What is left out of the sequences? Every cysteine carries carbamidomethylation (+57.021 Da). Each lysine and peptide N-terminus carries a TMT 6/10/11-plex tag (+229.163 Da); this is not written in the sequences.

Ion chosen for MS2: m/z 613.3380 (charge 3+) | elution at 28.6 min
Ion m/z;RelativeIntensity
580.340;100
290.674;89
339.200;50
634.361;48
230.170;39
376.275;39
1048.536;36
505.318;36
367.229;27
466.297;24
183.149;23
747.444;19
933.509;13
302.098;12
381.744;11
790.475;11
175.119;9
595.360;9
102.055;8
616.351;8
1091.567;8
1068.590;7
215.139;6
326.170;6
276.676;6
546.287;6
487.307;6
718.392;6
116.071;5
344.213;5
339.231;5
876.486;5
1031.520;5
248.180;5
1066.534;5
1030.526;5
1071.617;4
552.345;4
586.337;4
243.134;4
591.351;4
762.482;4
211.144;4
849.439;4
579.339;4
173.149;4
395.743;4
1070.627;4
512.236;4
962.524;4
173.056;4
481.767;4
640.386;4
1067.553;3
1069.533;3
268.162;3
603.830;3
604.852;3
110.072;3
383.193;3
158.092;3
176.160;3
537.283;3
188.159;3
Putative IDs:
#1 HVNPLN(deam)GEIEEK (99%)
Precursor error: -3.6 ppm | From protein: Calnexin (A0A193DUV6) | Residues: 201-212 | Observed mass: 1836.992 Da
Fragment matches: 102.055 immonium E, 110.072 immonium H, 173.056 N(deam)G internal, 183.149 PL-CO internal, 211.144 PL internal, 215.139 EI-CO internal, 230.170 intact tag, 243.134 EI internal, 290.674 b3++, 302.098 N(deam)GE internal, 326.170 PLN(deam) internal, 339.200 b4++, 339.231 a1+, 367.229 b1+, 376.275 y1+, 383.193 PLN(deam)G internal, 395.743 b5++, 466.297 b2+, 481.767 b7++, 487.307 y2-H2O+, 505.318 y2+, 512.236 PLN(deam)GE internal, 537.283 b8-H2O++, 546.287 b8++, 552.345 a3+, 580.340 b3+, 616.351 y3-H2O+, 634.361 y3+, 747.444 y4+, 762.482 a5+, 790.475 b5+, 876.486 y5+, 933.509 y6+, 962.524 b7+, 1030.526 y7-H2O+, 1048.536 y7+, 1091.567 b8+

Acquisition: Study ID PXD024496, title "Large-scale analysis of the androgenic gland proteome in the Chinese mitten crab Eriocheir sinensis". Sample: Eriocheir sinensis. Proteome profiling of the androgenic gland of the Chinese mitten crab, part of a genome project that combined multiple omics to study sexual development. Androgenic gland samples from three crabs were analysed with no experimental groups. The proteins were cleaved with trypsin. The instrument was Q Exactive HF, and the fragmentation method was HCD.